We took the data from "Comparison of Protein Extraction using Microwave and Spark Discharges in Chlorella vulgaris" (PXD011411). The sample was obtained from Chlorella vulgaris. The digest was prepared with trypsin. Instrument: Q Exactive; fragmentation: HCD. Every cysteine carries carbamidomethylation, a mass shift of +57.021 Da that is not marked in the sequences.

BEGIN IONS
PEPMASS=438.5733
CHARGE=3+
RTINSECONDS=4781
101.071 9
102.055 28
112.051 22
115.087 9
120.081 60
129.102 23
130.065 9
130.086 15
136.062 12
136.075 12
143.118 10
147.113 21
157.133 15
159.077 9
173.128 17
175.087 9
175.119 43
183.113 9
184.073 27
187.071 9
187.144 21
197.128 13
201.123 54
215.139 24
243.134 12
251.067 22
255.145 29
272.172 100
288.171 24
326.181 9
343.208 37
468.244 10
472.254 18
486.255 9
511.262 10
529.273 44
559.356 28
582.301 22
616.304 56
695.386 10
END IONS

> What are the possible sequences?
VTLEAALSGEAPR
Confidence in the match: very high, 99%

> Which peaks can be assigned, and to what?
y1 175.119
y2 272.172
y3 343.208
y4 472.254
y5 529.273
y6 616.304
b2 201.123
y2-17 255.145
y3-17 326.181
y5-18 511.262
b2-18 183.113
a2 173.128
int. GE-28 159.077
int. GE 187.071
int. TL-28 187.144
int. TL-18 197.128
int. TL 215.139
int. LE 243.134
imm E 102.055

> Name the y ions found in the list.
y1, y2, y3, y4, y5 and y6.

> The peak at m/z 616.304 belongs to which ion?
The ion at m/z 616.304 is y6, corresponding to the last 6 residues (SGEAPR), charge 1+.